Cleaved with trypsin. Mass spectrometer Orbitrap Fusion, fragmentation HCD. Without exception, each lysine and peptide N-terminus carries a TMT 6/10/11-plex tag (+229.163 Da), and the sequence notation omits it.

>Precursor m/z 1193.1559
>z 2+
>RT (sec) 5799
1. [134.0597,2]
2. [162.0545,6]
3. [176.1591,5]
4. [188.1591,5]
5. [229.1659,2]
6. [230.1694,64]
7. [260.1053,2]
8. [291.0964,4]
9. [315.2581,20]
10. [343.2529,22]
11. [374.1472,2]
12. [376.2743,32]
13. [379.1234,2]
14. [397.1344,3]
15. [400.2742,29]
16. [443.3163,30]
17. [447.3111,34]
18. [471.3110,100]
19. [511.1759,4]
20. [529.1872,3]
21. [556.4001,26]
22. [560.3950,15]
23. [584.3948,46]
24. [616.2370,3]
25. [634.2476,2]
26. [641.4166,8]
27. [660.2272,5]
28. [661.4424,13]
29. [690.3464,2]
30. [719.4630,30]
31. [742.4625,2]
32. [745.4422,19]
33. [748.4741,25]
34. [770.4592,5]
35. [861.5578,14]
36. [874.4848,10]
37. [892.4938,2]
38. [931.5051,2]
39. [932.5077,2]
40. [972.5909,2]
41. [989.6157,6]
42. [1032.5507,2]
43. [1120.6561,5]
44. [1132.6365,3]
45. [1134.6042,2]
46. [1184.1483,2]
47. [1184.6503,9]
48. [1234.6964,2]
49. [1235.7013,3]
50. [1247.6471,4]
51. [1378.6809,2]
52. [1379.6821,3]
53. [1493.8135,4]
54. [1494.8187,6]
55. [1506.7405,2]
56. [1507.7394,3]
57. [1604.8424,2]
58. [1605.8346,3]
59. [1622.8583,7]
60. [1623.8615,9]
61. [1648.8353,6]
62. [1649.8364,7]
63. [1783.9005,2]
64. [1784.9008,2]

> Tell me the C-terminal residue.
Lysine, i.e. K.

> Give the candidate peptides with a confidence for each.
IGAIYEGTTNM(+15.99)QLSTIAK
Confidence in the match: very high
Lower-ranked matches: n/a

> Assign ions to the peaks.
whole tag = 230.1694; a(1) = 315.2581; b(1) = 343.2529; y(1) = 376.2743; b(2) = 400.2742; a(3) = 443.3163; y(2) = 447.3111; b(3) = 471.3110; a(4) = 556.4001; y(3) = 560.3950; b(4) = 584.3948; y(4) = 661.4424; y(5) = 748.4741; y(6) = 861.5578; y(7)-NH3 = 972.5909; y(7) = 989.6157; precursor-H2O++ = 1184.1483; precursor-NH3++ = 1184.6503; b(11)-H2O = 1378.6809; b(11)-H2O isotope = 1379.6821; b(12)-H2O = 1506.7405; b(12)-H2O isotope = 1507.7394; y(14)-H2O = 1783.9005; y(14)-NH3 = 1784.9008

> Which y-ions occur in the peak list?
y1, y2, y3, y4, y5, y6 and y7.

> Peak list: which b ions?
b1, b2, b3 and b4.